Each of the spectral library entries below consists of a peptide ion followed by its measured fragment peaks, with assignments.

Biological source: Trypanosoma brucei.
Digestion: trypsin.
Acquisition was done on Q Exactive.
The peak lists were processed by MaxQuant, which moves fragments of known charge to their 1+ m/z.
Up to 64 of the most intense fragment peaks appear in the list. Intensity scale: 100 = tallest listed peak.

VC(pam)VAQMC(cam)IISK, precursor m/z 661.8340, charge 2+
> 101.072 18 (immonium Q)
> 102.056 12
> 104.017 6
> 110.072 17
> 117.103 8
> 120.081 24
> 129.103 31 (y1-H2O)
> 130.087 9 (y1-NH3)
> 133.043 8 (immonium C(cam))
> 136.076 28
> 147.059 10
> 147.113 17 (y1)
> 159.092 11
> 169.097 12
> 173.129 9 (IS-CO internal)
> 175.119 27
> 183.077 11
> 183.150 9
> 197.128 7
> 200.103 14 (AQ internal)
> 201.124 8 (IS internal)
> 211.144 7
> 215.139 15
> 219.150 8
> 229.100 16
> 234.145 27 (y2)
> 244.165 6
> 246.127 87 (a2)
> 257.095 7
> 268.166 50
> 274.122 89 (b2)
> 322.188 40
> 339.203 7
> 345.159 9 (C(pam)VA internal)
> 347.230 15 (y3)
> 373.190 16 (b3)
> 405.163 10 (MC(cam)I internal)
> 460.314 10 (y4)
> 531.327 9
> 604.259 12
> 620.348 16 (y5)
> 639.311 20
> 644.409 17
> 703.327 10 (b6)
> 718.362 17
> 722.336 7
> 729.402 9
> 741.387 8
> 751.384 28 (y6)
> 790.397 7
> 849.450 10
> 862.417 11 (y7-NH3)
> 869.435 6
> 875.512 6
> 876.489 6
> 879.442 28 (y7)
> 905.424 9
> 950.480 100 (y8)
> 1049.550 72 (y9)
> 1079.577 34
> 1120.527 7
> 1207.557 10
> 1223.587 6 (y10)
> 1601.798 12
Conf.: probable, 90%

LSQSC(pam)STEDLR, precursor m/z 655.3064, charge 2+
> 101.071 57 (immonium Q)
> 110.072 27
> 112.076 24
> 115.088 12
> 129.103 76
> 130.087 15
> 136.076 76
> 143.082 24
> 147.113 28
> 159.092 17
> 173.129 18 (a2)
> 175.119 65 (y1)
> 185.165 18
> 197.129 31
> 216.099 25
> 235.145 14
> 242.150 61
> 244.165 24
> 246.156 8
> 288.203 76 (y2)
> 293.115 13
> 303.203 54
> 311.172 8 (b3-H2O)
> 331.221 25
> 341.218 17
> 353.183 86
> 370.209 25
> 413.256 12
> 414.235 17
> 416.709 12
> 433.488 9
> 440.289 21
> 446.272 13
> 509.275 22
> 509.743 23
> 512.795 21
> 527.785 8
> 546.244 15 (y9-H2O(2+))
> 560.281 76
> 565.011 11
> 566.414 27
> 572.394 19
> 576.933 18
> 593.741 8
> 623.736 8
> 623.843 13
> 628.027 23
> 633.318 17 (y5)
> 659.350 31
> 708.405 13
> 720.356 43 (y6)
> 734.936 13
> 788.391 17
> 792.379 11
> 822.408 16
> 853.394 21
> 886.458 20
> 894.404 41 (y7)
> 952.452 16
> 953.463 20
> 981.434 100 (y8)
> 992.462 13
> 1066.547 16
> 1109.481 10 (y9)
Conf.: probable, 90%

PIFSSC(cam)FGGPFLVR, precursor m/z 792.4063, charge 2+
> 101.072 5
> 102.056 3
> 110.072 6
> 120.081 49 (immonium F)
> 129.103 7
> 130.087 3
> 133.043 3 (immonium C(cam))
> 136.076 34
> 147.113 4
> 157.134 6
> 159.092 7
> 173.129 3
> 175.119 21 (y1)
> 176.107 10
> 183.150 100 (a2)
> 185.129 3
> 185.166 4
> 197.129 2
> 201.087 4
> 201.124 3
> 207.114 7 (FS-CO internal)
> 211.145 58 (b2)
> 215.139 3
> 221.129 8
> 233.166 4 (IF-CO internal)
> 235.108 10 (FS internal)
> 237.124 3
> 244.166 3
> 249.124 7
> 261.161 3 (IF internal)
> 274.188 7 (y2)
> 277.119 6
> 283.144 3
> 304.131 3
> 358.214 14 (b3)
> 364.151 4
> 367.196 3
> 387.273 2 (y3)
> 391.162 3
> 427.236 4 (b4-H2O)
> 445.248 5 (b4)
> 454.304 3
> 514.267 3 (b5-H2O)
> 631.395 6 (y5)
> 688.416 9 (y6)
> 733.382 11
> 745.437 39 (y7)
> 887.450 3
> 892.505 28 (y8)
> 942.505 3
> 953.464 11
> 1052.537 28 (y9)
> 1082.505 6
> 1139.571 34 (y10)
> 1208.581 3 (y11-H2O)
> 1219.562 7
> 1226.601 64 (y11)
> 1355.647 4
> 1373.669 93 (y12)
> 1486.748 3 (y13)
> 1771.850 4
> 1903.910 6
> 2050.969 5
> 2214.049 8
Conf.: secure, 99%

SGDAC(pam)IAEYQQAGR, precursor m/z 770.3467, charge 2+
> 129.103 5
> 136.076 7 (immonium Y)
> 145.061 5 (b2)
> 145.097 7
> 147.059 9
> 159.077 8
> 173.092 20
> 175.119 11 (y1)
> 185.129 3
> 207.114 3
> 232.141 7 (y2)
> 235.108 4
> 241.156 3
> 246.091 3
> 254.148 3
> 260.088 17 (b3)
> 260.143 6
> 286.177 25
> 288.137 3
> 303.131 3 (a4)
> 303.177 6 (y3)
> 306.146 2
> 313.113 3 (b4-H2O)
> 331.125 9 (b4)
> 339.205 3
> 357.214 16
> 361.118 2 (DAC(pam) internal)
> 382.136 3
> 389.183 4
> 399.190 3
> 400.147 6
> 407.192 5
> 431.237 8 (y4)
> 442.194 4
> 460.153 2
> 477.176 3 (a5)
> 505.173 5 (b5)
> 513.233 5
> 521.279 2
> 542.276 2
> 559.322 46
> 577.657 2
> 666.324 3
> 688.365 7
> 689.370 11
> 699.863 2
> 722.359 28 (y6)
> 816.458 6
> 817.461 17
> 851.402 32 (y7)
> 904.431 2 (y8-H2O)
> 905.415 3 (y8-NH3)
> 922.439 100 (y8)
> 945.506 5
> 946.502 22
> 978.500 5
> 1017.541 49
> 1035.525 41 (y9)
> 1180.608 48
> 1209.571 24 (y10)
> 1251.645 45
> 1365.729 20
> 1519.801 3
> 1537.815 71
Conf.: probable, 90%